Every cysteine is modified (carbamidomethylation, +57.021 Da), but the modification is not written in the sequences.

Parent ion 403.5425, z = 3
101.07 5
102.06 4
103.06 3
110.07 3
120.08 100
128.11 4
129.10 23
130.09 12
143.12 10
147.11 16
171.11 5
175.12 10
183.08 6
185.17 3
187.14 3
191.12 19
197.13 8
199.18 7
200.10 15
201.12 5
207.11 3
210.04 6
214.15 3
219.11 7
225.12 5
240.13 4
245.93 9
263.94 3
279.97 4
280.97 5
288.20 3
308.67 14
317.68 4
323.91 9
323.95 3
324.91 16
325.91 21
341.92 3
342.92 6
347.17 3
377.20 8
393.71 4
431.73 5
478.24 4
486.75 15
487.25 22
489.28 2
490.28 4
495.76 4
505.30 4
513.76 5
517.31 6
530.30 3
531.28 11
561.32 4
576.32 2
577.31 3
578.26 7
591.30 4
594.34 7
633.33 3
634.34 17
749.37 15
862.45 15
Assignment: FAQIDEKTEK
P(correct): 0.99
Modifications: none | Elemental formula: C53H85N13O19 | Mass error: -2.3 ppm | Backbone bonds with an ion: 8 of 9 | Protein match: Inner centromere protein (INCENP, Q9NQS7)
Identified fragments:
101.07 5 imm(Q)
102.06 4 imm(E)
103.06 3 unassigned
110.07 3 unassigned
120.08 100 imm(F)
128.11 4 unassigned
129.10 23 y1-H2O
130.09 12 y1-NH3
143.12 10 unassigned
147.11 16 y1
171.11 5 unassigned
175.12 10 unassigned
183.08 6 unassigned
185.17 3 unassigned
187.14 3 unassigned
191.12 19 a2
197.13 8 unassigned
199.18 7 unassigned
200.10 15 int. AQ
201.12 5 unassigned
207.11 3 unassigned
210.04 6 unassigned
214.15 3 unassigned
219.11 7 b2
225.12 5 unassigned
240.13 4 unassigned
245.93 9 unassigned
263.94 3 unassigned
279.97 4 unassigned
280.97 5 unassigned
288.20 3 unassigned
308.67 14 y5-H2O^2
317.68 4 y5^2
323.91 9 unassigned
323.95 3 unassigned
324.91 16 unassigned
325.91 21 unassigned
341.92 3 unassigned
342.92 6 unassigned
347.17 3 b3
377.20 8 y3
393.71 4 unassigned
431.73 5 y7^2
478.24 4 unassigned
486.75 15 y8-H2O^2
487.25 22 y8-NH3^2
489.28 2 unassigned
490.28 4 unassigned
495.76 4 y8^2
505.30 4 y4
513.76 5 unassigned
517.31 6 unassigned
530.30 3 unassigned
531.28 11 y9^2
561.32 4 unassigned
576.32 2 unassigned
577.31 3 unassigned
578.26 7 unassigned
591.30 4 unassigned
594.34 7 unassigned
633.33 3 unassigned
634.34 17 y5
749.37 15 y6
862.45 15 y7

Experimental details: Species: Homo sapiens. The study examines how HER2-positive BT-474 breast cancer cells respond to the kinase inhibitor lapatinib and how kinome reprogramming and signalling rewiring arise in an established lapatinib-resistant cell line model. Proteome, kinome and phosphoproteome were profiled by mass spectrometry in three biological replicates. BT-474 cell lysates digested; full proteome fractionated by hydrophilic strong anion exchange (24 fractions) and phosphopeptides enriched and fractionated (4 fractions); LC-MS/MS on a Q Exactive. Sample details: material: cultured breast cancer cells. Enzyme used for proteolysis: trypsin. Dissociation method: HCD.